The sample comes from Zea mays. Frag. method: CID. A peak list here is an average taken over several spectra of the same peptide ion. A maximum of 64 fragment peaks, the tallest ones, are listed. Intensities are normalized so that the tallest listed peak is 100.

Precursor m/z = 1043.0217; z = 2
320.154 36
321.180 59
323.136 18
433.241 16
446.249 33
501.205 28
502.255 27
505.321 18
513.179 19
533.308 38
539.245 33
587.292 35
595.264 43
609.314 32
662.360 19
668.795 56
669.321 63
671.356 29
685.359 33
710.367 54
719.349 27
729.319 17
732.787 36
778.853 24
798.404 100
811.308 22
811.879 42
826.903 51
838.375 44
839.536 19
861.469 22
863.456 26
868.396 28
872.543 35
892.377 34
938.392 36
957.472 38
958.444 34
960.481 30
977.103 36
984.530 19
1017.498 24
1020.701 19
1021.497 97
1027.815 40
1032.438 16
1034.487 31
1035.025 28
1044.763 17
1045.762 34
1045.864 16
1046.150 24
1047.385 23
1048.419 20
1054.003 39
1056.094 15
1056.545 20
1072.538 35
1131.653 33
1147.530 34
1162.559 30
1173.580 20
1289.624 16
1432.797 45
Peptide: TAFIVEHDFIMATYLADK [0.90]
Modified residues: none
Molecular formula: C97H145N21O28S
Bond coverage: 7 of 17
Identified fragments: 320.15 [b3], 433.24 [b4], 446.25 [y4], 587.29 [b10++], 609.31 [y5], 710.37 [y6], 798.40 [b7], 826.90 [y14++], 1034.49 [precursor-NH3++], 1173.58 [b10]